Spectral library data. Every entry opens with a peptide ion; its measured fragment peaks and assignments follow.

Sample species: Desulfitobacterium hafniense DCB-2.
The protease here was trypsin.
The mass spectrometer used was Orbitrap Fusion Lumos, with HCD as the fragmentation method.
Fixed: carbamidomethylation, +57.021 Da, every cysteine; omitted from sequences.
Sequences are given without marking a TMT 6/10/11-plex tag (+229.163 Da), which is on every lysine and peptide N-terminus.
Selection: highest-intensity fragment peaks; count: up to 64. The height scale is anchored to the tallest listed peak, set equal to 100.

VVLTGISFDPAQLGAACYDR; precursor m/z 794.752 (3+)
101.071; 7 immonium Q
120.081; 25 immonium F
133.044; 5 immonium C(cam)
141.103; 17 internal PA-28
158.093; 4 y1-17
169.098; 17 internal PA
175.120; 38 y1
185.093; 5 internal DP-28
186.124; 14
197.129; 5
200.104; 5 internal AQ
207.114; 22 internal SF-28
213.088; 5 internal DP
214.156; 4 internal QL-28
230.171; 19 whole tag
232.076; 5 internal AC
235.109; 9 internal SF
242.151; 6 internal QL
263.104; 6 internal FD
273.120; 4 y2-17
284.125; 7 internal DPA
290.147; 5 y2
296.108; 7
297.157; 40 internal PAQ
301.245; 13 a1
312.719; 9
329.240; 37 b1
341.230; 6
350.136; 11 internal SFD
353.184; 5
400.314; 6 a2
412.184; 5 internal DPAQ
428.309; 52 b2
436.184; 8 y3-17
439.130; 5 internal CYD
450.294; 5
453.211; 8 y3
513.399; 5 a3
541.394; 47 b3
596.216; 6 y4-17
598.415; 5
613.242; 13 y4
624.431; 5 b4-18
642.442; 37 b4
655.438; 4
681.453; 17 b5-18
684.279; 20 y5
699.463; 100 b5
755.317; 15 y6
784.552; 17 a6
812.338; 99 y7
812.547; 42 b6
881.569; 24 b7-18
899.580; 26 b7
925.422; 48 y8
1028.637; 8 b8-18
1036.456; 15 y9-17
1053.481; 22 y9
1124.518; 17 y10
1143.665; 4 b9-18
1161.675; 56 b9
1204.547; 4 y11-17
1221.571; 52 y11
1336.598; 5 y12
Match probability: 99%

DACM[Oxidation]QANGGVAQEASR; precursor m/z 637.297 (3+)
101.071; 9 immonium Q
101.192; 5
113.567; 5
116.017; 6
125.807; 5
135.071; 6
136.737; 7
148.980; 6
163.086; 6
172.072; 9 internal NG
175.119; 24 y1
178.251; 66
178.257; 15
183.077; 12
200.104; 10 internal QA
227.195; 8
230.171; 16 whole tag
245.125; 7 y2-17
274.640; 7
284.652; 13
293.164; 15
316.650; 52
329.147; 12 internal AQE
333.189; 21 y3
338.669; 37
345.198; 14 b1
363.267; 9
366.737; 7
370.669; 22
386.601; 7
388.241; 10 a2
394.185; 13
394.688; 14
414.321; 8
416.236; 31 b2
424.605; 8
429.705; 12
433.262; 16
433.530; 7
453.191; 9
460.244; 18
462.233; 15 y4
485.258; 70
524.243; 9
539.693; 9
547.235; 8
548.273; 16 a3
548.799; 8
576.267; 100 b3
587.279; 8
590.292; 20 y5
659.305; 15 y13-17^2+
661.329; 80 y6
718.690; 9
723.304; 34 b4
760.400; 14 y7
817.418; 20 y8
851.363; 13 b5
874.440; 45 y9
971.461; 21 y10-17
988.483; 66 y10
1059.522; 21 y11
1397.822; 10
1906.175; 8
Match probability: 99%

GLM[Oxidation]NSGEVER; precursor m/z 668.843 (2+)
102.055; 1 immonium E
116.071; 1
158.093; 2 y1-17
175.120; 16 y1
229.120; 2
230.171; 7 whole tag
259.198; 1 a1
260.206; 2
269.126; 3
287.137; 3 y2-17
287.193; 6 b1
304.163; 1 y2
330.236; 2
333.694; 1
372.283; 9 a2
386.206; 2 y3-17
400.278; 5 b2
403.232; 6 y3
483.316; 3 b3-64
487.286; 1
500.343; 1
543.349; 3
547.315; 1 b3
565.795; 2
573.295; 4
589.297; 3 y5
595.302; 3
597.360; 4 b4-64
601.326; 8
601.806; 7
615.824; 1
627.840; 2
628.332; 3
636.845; 100 p-64^2+
643.309; 2
656.397; 1
661.333; 4
676.330; 2 y6
684.299; 1
684.392; 3 b5-64
741.414; 5 b6-64
773.347; 2 y7-17
787.363; 1
790.374; 5 y7
805.413; 1 b6
842.463; 5
847.395; 4
870.457; 17 b7-64
873.411; 6 y8-64
904.417; 1
934.456; 3 b7
941.531; 1
969.527; 4 b8-64
986.495; 3 y9-64
1043.518; 6
1070.573; 1
1097.533; 3
1098.564; 4 b9-64
1100.541; 2
1114.555; 15
1115.555; 18
1117.565; 11
1118.563; 12
1179.553; 1
Match probability: 99%